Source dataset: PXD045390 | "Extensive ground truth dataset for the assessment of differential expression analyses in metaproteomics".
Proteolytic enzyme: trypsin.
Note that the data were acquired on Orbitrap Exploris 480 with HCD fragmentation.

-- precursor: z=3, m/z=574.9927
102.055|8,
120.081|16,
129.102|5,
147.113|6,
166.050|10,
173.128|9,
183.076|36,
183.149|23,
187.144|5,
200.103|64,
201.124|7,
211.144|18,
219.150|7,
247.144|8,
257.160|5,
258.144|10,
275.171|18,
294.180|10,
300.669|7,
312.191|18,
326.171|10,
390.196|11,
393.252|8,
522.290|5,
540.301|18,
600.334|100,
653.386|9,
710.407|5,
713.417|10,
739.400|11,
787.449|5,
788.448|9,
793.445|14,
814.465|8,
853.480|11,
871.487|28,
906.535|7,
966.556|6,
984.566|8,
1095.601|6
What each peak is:
ion	m/z
imm. E	102.055
y(1)-H2O	129.102
y(1)	147.113
internal TV-CO	173.128
b(2)-NH3	183.076
internal PL-CO	183.149
b(2)	200.103
internal TV	201.124
internal PL	211.144
y(2)-H2O	257.160
y(2)-NH3	258.144
y(2)	275.171
internal PLT-H2O	294.180
y(5) 2+	300.669
internal PLT	312.191
internal PID	326.171
y(3)	390.196
internal PLTVE	540.301
y(5)	600.334
internal PLTVEL	653.386
y(6)	713.417
b(7)	739.400
y(7)	814.465
y(8)-H2O	853.480
y(8)	871.487
y(9)-H2O	966.556
y(9)	984.566
y(10)-H2O	1095.601
Best match: AQPLTVELGTLPIDQK
Match probability: 99%
Runners-up: none found
Mods: none | Monoisotopic mass: 1721.9564 Da | Precursor error: -0.0 ppm | Intensity explained: 83% | Cleavages seen: 9 of 15 | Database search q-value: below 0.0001